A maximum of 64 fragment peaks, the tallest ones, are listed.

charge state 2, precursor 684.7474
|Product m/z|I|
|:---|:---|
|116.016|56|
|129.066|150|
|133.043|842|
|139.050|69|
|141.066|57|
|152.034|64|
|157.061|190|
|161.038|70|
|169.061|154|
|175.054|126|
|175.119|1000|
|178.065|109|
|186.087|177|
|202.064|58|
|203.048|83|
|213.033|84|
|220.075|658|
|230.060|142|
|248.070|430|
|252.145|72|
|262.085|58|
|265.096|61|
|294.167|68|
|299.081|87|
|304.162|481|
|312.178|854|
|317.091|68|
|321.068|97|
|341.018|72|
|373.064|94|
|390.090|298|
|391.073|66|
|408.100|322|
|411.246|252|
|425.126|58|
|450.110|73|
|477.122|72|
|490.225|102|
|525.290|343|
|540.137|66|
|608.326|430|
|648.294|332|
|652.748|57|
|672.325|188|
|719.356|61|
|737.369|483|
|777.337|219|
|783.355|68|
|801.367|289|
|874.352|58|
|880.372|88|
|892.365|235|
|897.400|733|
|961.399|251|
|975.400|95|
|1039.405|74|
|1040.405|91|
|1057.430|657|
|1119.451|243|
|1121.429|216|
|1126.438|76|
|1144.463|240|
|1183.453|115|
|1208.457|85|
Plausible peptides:
1. C(+57.02)SC(+57.02)C(+57.02)EM(+15.99)NVHR | secure
Modifications: carbamidomethylation on C1, carbamidomethylation on C3, carbamidomethylation on C4 and oxidation on M6; Chemical formula: C49H81N19O19S4; Calculated mass: 1367.4839 Da; Error: -2.7 ppm; Taxon: Homo sapiens
Explained peaks: a1 (133.043); y1 (175.119); a2 (220.075); b2-H2O (230.060); b2 (248.070); internal-M(+15.99)N (262.085); y2-H2O (294.167); y2 (312.178); internal-C(+57.02)C(+57.02) (321.068); b3-H2O (390.090); b3 (408.100); y3 (411.246); internal-C(+57.02)C(+57.02)E (450.110); y4 (525.290); y5-CH4SO (608.326); p-CH4SO++ (652.748); y5 (672.325); y6-CH4SO (737.369); y6-H2O (783.355); y6 (801.367); y7-CH4SO (897.400); y7 (961.399); y8-CH4SO (1057.430); y8 (1121.429); y9-CH4SO (1144.463); y9 (1208.457)

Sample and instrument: Species: Homo sapiens. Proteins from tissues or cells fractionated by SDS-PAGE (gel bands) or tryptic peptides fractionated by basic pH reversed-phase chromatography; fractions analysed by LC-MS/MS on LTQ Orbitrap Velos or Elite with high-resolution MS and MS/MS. Experimental condition: clinical group: histologically normal; time: adult; material: frontal cortex; extract: SDS-PAGE gel protein fractionation; method: gel fractionation, LTQ Orbitrap Elite; fraction: 10. Digestion: trypsin. Spectra were acquired by HCD fragmentation.